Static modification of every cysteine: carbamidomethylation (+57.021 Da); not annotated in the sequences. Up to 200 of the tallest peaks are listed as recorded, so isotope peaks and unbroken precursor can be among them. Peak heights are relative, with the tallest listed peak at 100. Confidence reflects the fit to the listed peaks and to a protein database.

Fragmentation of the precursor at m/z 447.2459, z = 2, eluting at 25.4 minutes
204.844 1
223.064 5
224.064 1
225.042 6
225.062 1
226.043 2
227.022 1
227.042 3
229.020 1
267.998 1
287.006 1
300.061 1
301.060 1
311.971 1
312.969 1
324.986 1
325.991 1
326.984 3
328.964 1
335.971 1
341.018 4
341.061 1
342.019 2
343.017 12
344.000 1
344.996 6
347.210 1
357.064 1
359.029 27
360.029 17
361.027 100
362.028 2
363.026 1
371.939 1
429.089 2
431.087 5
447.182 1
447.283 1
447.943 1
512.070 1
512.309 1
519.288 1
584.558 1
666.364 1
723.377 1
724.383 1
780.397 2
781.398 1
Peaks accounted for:
- y4, 519.288
- y5, 666.364
- y6, 723.377
- y6+i, 724.383
- y7, 780.397
- y7+i, 781.398
Interpretation: LGGFGSK[+72.0211]R (35%) or another sequence or form (65%)
Measured neutral mass: 892.477 Da

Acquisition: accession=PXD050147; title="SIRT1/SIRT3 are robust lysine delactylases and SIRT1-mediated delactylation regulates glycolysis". Organism(s): Homo sapiens. HepG2 cell lysates were digested in solution with trypsin. Peptides were enriched with pan anti-Kla or pan anti-Kac antibody beads in NETN buffer, eluted with 0.1% TFA, and analysed label-free on a Q Exactive HF. Recorded for this sample: strain: HepG2; material: cells; health: hepatoblastoma; genotype: wild type; extract: lysine lactylation peptide enrichment (pan anti-Kla). enzyme=trypsin. The measurements used Q Exactive HF as the mass spectrometer and HCD for fragmentation.